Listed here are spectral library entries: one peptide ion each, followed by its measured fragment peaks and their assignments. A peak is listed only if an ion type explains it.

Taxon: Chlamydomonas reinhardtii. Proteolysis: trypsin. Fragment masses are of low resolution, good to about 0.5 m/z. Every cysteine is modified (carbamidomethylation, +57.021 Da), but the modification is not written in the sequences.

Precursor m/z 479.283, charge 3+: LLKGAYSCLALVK
	ion at 199.2, 0.16 a2
	ion at 227.1, 0.13 b2
	ion at 323.9, 0.11 b6^2
	ion at 352.3, 0.19 y6^2
	ion at 359.2, 0.17 y3
	ion at 367.4, 0.17 b7^2
	ion at 395.9, 0.43 y7^2
	ion at 430.4, 0.49 y4
	ion at 431.3, 0.12 y4 13C
	ion at 447.4, 0.23 b8^2
	ion at 473.3, 0.66 parent-18^3
	ion at 539.4, 0.10 b10^2
	ion at 543.4, 0.53 y5
	ion at 544.5, 0.15 y5 13C
	ion at 596.1, 0.19 b11^2
	ion at 605.6, 1.00 y11^2
	ion at 645.5, 0.17 b12^2
	ion at 646.4, 0.31 b6
	ion at 647.4, 0.13 b6 13C
	ion at 662.1, 0.28 y12^2
	ion at 703.5, 0.32 y6
	ion at 704.5, 0.11 y6 13C
	ion at 790.5, 0.11 y7
Chance of being right: 0.99

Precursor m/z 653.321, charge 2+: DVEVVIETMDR
	ion at 215.1, 0.10 b2
	ion at 290.2, 0.17 y2
	ion at 344.2, 0.36 b3
	ion at 421.2, 0.30 y3
	ion at 443.2, 0.57 b4
	ion at 444.2, 0.10 b4 13C
	ion at 522.3, 0.57 y4
	ion at 523.3, 0.09 y4 13C
	ion at 542.3, 0.84 b5
	ion at 543.4, 0.18 b5 13C
	ion at 546.5, 0.30 y9^2
	ion at 633.3, 0.43 y5-18
	ion at 644.5, 0.63 parent-18^2
	ion at 764.4, 1.00 y6
	ion at 765.4, 0.30 y6 13C
	ion at 784.4, 0.37 b7
	ion at 785.4, 0.10 b7 13C
	ion at 863.5, 0.87 y7
	ion at 864.5, 0.32 y7 13C
	ion at 885.5, 0.24 b8
	ion at 886.6, 0.09 b8 13C
	ion at 962.6, 0.24 y8
	ion at 963.5, 0.10 y8 13C
	ion at 998.5, 0.18 b9-18
	ion at 1016.5, 0.09 b9
	ion at 1091.6, 0.21 y9
	ion at 1092.6, 0.08 y9 13C
Chance of being right: 0.98

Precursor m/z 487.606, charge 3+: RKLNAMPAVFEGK
	ion at 204.1, 0.08 y2
	ion at 357.9, 0.54 b6^2
	ion at 374.4, 0.93 y7^2
	ion at 439.9, 0.05 y8^2
	ion at 442.1, 0.11 b8^2
	ion at 480.3, 0.05 y4
	ion at 512.4, 0.05 b4
	ion at 579.4, 0.06 y5
	ion at 629.6, 0.25 b11^2
	ion at 650.4, 0.07 y6
	ion at 714.5, 0.33 b6
	ion at 715.4, 0.16 b6 13C
	ion at 747.4, 1.00 y7
	ion at 748.4, 0.56 y7 13C
Chance of being right: 0.99

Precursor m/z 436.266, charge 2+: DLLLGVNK
	ion at 201.1, 0.58 a2
	ion at 229.1, 0.58 b2
	ion at 261.1, 0.06 y2
	ion at 322.3, 0.07 y6^2
	ion at 324.2, 0.04 b3-18
	ion at 342.2, 0.68 b3
	ion at 360.2, 0.04 y3
	ion at 400.2, 0.04 y4-17
	ion at 417.3, 0.71 y4
	ion at 418.4, 0.20 y4 13C
	ion at 427.4, 0.33 parent-18^2
	ion at 455.3, 0.30 b4
	ion at 456.4, 0.06 b4 13C
	ion at 512.4, 0.05 b5
	ion at 530.4, 0.98 y5
	ion at 531.3, 0.29 y5 13C
	ion at 611.4, 0.08 b6
	ion at 643.4, 1.00 y6
	ion at 644.4, 0.36 y6 13C
Chance of being right: 0.99